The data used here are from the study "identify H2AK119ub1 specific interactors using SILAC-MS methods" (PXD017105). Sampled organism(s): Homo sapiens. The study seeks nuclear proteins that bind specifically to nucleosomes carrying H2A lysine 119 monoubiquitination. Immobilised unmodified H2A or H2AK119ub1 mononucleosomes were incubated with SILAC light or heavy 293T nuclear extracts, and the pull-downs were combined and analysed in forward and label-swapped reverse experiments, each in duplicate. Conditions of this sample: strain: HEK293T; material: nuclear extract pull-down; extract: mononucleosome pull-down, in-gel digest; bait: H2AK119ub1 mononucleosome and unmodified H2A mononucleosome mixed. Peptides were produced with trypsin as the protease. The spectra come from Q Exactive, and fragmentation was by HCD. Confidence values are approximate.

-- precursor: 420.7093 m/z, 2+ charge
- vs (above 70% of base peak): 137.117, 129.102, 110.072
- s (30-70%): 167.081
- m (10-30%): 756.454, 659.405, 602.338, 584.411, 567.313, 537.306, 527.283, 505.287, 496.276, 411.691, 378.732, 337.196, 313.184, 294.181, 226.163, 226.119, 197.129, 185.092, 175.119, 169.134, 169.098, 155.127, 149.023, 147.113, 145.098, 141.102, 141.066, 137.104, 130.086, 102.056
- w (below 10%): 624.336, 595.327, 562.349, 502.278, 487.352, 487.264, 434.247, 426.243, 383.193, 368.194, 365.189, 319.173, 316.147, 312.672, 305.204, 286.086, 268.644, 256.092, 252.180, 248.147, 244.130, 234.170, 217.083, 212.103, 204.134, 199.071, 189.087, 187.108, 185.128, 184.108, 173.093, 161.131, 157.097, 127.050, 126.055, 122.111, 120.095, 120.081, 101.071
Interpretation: SEPVDQR[Label:13C(6)15N(4)] (0.40)
Neutral mass: 839.404 Da
Fragment ions:
y1 +R[Label:13C(6)15N(4)]	185.128
y2 +Q	313.184
y4 +VD	527.283
y5 +P	624.336
y5++	312.672
b2 +SE	217.083
b2-H2O	199.071
a2	189.087
Q immonium	101.071
E immonium	102.056